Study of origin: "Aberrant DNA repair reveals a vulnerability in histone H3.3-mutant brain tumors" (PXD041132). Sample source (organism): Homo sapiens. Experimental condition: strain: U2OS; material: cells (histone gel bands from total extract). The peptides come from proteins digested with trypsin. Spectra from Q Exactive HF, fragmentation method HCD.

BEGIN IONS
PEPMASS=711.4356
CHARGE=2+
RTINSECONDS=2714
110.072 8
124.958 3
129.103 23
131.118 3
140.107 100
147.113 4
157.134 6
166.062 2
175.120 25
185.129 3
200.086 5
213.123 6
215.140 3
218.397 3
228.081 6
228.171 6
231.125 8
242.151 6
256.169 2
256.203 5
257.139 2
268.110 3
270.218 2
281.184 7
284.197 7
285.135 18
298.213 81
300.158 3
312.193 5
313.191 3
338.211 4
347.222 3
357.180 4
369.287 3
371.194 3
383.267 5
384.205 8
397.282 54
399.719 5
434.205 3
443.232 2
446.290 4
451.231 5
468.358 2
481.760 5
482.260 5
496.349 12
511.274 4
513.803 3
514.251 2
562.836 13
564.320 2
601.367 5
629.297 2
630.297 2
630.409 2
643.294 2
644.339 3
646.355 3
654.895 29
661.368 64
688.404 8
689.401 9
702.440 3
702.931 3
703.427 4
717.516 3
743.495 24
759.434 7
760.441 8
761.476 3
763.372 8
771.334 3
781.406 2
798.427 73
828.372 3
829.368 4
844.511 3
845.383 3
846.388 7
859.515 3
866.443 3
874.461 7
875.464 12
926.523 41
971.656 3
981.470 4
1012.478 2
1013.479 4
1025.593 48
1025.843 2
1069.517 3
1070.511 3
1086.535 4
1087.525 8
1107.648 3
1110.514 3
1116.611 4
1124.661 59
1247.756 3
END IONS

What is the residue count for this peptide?
A total of 11 residues.

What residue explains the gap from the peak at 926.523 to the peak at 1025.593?
The gap comes to 99.070. The residue that fits is valine (V), residue mass 99.068.

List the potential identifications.
* IK[Propionyl]VVKHPIFER (good, 90%)

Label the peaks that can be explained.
[(110.072, "immonium H"), (175.120, "y1"), (228.171, "int VK"), (256.203, "int K[Propionyl]V-CO"), (270.218, "a2"), (281.184, "b2-NH3"), (284.197, "int K[Propionyl]V"), (298.213, "b2"), (369.287, "a3"), (383.267, "int K[Propionyl]VV"), (397.282, "b3"), (399.719, "y6^2+"), (434.205, "y3-NH3"), (451.231, "y3"), (468.358, "a4"), (496.349, "b4"), (562.836, "y9^2+"), (564.320, "y4"), (644.339, "y5-NH3"), (654.895, "y10^2+"), (661.368, "y5"), (743.495, "b6-H2O"), (781.406, "y6-NH3"), (798.427, "y6"), (926.523, "y7"), (1025.593, "y8"), (1124.661, "y9"), (1247.756, "b10")]

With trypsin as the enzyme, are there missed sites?
1 left uncut: after K5.

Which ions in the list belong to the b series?
b2, b3, b4 and b10.

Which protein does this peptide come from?
DnaJ homolog subfamily B member 11 (DNAJB11, Q9UBS4), residues 243 to 253.